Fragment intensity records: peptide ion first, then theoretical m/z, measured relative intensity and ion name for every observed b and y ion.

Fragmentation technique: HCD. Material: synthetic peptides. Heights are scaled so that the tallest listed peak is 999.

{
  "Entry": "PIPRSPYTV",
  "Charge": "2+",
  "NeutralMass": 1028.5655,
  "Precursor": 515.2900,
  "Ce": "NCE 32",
  "ms2": [[118.086, 30, "y1"], [211.144, 110, "b2"], [219.134, 60, "y2"], [722.383, 10, "y6"], [811.446, 70, "b7"], [819.436, 999, "y7"], [912.494, 20, "b8"], [932.520, 30, "y8"]]
}

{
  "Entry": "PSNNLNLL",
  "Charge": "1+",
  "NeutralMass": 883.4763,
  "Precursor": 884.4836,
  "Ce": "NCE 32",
  "ms2": [[185.092, 90, "b2"], [245.186, 20, "y2"], [299.135, 260, "b3"], [359.229, 20, "y3"], [413.178, 999, "b4"], [526.262, 879, "b5"], [640.305, 430, "b6"], [753.389, 380, "b7"]]
}

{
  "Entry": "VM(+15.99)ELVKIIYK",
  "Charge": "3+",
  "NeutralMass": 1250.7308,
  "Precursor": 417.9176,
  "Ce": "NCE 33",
  "ms2": [[147.113, 790, "y1"], [247.111, 226, "b2"], [310.176, 999, "y2"], [332.723, 64, "y5++"], [376.154, 370, "b3"], [382.257, 64, "y6++"], [415.246, 64, "b7++"], [423.260, 467, "y3"], [438.799, 64, "y7++"], [489.238, 290, "b4"], [503.321, 97, "y8++"], [536.344, 403, "y4"], [576.839, 210, "y9++"], [588.306, 97, "b5"], [664.439, 338, "y5"], [763.508, 274, "y6"], [829.485, 48, "b7"], [876.592, 177, "y7"]]
}

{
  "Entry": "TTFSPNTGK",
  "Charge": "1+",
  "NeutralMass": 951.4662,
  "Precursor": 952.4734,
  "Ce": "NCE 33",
  "ms2": [[147.113, 20, "y1"], [203.103, 50, "b2"], [204.134, 20, "y2"], [305.182, 180, "y3"], [350.171, 20, "b3"], [419.225, 50, "y4"], [437.203, 70, "b4"], [516.278, 999, "y5"], [603.310, 280, "y6"], [648.299, 20, "b6"], [749.346, 20, "b7"], [750.378, 120, "y7"], [851.426, 30, "y8"]]
}

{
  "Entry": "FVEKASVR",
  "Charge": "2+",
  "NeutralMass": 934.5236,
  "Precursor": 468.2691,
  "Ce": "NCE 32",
  "ms2": [[175.119, 70, "y1"], [247.144, 220, "b2"], [274.187, 20, "y2"], [280.679, 60, "y5++"], [345.201, 80, "y6++"], [361.219, 90, "y3"], [376.187, 30, "b3"], [394.735, 190, "y7++"], [432.257, 370, "y4"], [560.352, 380, "y5"], [575.319, 10, "b5"], [689.394, 999, "y6"], [788.462, 100, "y7"]]
}

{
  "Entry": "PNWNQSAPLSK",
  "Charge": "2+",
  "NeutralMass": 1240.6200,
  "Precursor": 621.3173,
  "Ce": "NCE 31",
  "ms2": [[147.113, 619, "y1"], [212.103, 939, "b2"], [234.145, 500, "y2"], [347.229, 120, "y3"], [398.182, 180, "b3"], [444.282, 999, "y4"], [512.225, 170, "b4"], [515.319, 180, "y5"], [602.351, 480, "y6"], [640.284, 60, "b5"], [730.409, 240, "y7"], [798.353, 120, "b7"], [844.452, 410, "y8"], [1008.490, 50, "b9"], [1030.532, 639, "y9"], [1095.522, 50, "b10"], [1144.575, 240, "y10"]]
}

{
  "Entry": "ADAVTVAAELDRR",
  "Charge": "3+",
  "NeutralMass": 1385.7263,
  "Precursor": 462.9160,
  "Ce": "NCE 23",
  "ms2": [[187.071, 210, "b2"], [258.108, 190, "b3"], [331.220, 70, "y2"], [357.177, 40, "b4"], [415.728, 50, "y7++"], [465.262, 120, "y8++"], [515.786, 999, "y9++"], [565.320, 370, "y10++"], [600.838, 729, "y11++"], [658.352, 220, "y12++"]]
}